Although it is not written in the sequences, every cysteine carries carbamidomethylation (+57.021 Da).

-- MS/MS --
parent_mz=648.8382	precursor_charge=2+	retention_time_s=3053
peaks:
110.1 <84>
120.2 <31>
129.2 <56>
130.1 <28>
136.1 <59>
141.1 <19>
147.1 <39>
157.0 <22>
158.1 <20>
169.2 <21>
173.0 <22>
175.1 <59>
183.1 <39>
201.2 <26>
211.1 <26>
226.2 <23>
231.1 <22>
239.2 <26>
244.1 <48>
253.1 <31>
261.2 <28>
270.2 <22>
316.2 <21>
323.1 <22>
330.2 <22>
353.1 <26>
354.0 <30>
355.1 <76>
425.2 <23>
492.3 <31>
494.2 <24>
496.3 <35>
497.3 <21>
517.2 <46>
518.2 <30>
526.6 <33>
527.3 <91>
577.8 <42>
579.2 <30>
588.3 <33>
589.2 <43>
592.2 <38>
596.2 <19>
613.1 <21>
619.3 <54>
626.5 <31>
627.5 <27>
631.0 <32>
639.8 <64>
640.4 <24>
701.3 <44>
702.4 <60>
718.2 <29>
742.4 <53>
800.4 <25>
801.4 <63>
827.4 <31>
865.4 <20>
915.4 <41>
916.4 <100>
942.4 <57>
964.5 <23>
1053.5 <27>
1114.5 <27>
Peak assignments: 175.1 is y1, 579.2 is y5, 742.4 is y6, 942.4 is y8, 1114.5 is y10, 183.1 is b1, 355.1 is b3, 718.2 is b6, 865.4 is b7, 964.5 is b8, 157.0 is y1-H2O, 316.2 is y3-NH3, 425.2 is b4-NH3, 639.8 is precursor-H2O^2, 120.2 is immonium F, 136.1 is immonium Y
Shortlist: {"[Delta:H(2)C(2)]-RGDSIYFVTGR": "75%", "something else": "25%"}
Observed mass: 1295.662 Da

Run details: Origin (species): Salmonella phage SPN3US. The protease here was trypsin. What were the spectra measured on? Orbitrap Fusion Lumos. Expect fragment mass errors of up to 0.5 m/z.